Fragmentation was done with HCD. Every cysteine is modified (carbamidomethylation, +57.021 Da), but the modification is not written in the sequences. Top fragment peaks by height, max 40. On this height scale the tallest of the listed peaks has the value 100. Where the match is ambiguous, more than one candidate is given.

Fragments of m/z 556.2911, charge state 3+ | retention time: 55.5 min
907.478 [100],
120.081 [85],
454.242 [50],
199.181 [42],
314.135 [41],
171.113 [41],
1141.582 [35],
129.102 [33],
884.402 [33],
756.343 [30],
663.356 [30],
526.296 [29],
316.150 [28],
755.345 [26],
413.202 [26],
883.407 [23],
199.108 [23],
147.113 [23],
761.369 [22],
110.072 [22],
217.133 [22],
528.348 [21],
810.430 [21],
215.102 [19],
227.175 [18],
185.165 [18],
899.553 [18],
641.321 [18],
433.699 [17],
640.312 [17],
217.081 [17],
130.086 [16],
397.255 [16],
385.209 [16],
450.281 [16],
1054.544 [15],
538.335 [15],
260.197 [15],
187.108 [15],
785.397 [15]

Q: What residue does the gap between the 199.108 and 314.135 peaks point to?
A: Subtraction gives 115.027, which matches the residue mass of aspartate (D) (115.027).

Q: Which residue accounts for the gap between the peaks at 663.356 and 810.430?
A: Gap: 147.074 | Match: phenylalanine (F) | Residue mass: 147.068

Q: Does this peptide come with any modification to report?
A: Negative.

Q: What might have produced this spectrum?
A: PTDVLSFPFHEHLK
Assignment confidence: 99%
Close rivals: none in contention

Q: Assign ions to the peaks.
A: 907.478 -> y(7), 120.081 -> immonium F, 454.242 -> y(7)++, 314.135 -> b(3), 171.113 -> a(2), 129.102 -> y(1)-H2O, 663.356 -> y(5), 316.150 -> TDV internal, 413.202 -> b(4), 199.108 -> b(2), 147.113 -> y(1), 761.369 -> PFHEHL internal, 110.072 -> immonium H, 810.430 -> y(6), 215.102 -> DV internal, 217.081 -> TD internal, 130.086 -> y(1)-NH3, 397.255 -> y(3), 385.209 -> a(4), 1054.544 -> y(8), 260.197 -> y(2), 187.108 -> DV-CO internal

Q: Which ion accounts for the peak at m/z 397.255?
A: You are looking at y(3) at m/z 397.255, which corresponds to the last 3 residues (HLK), charge 1+.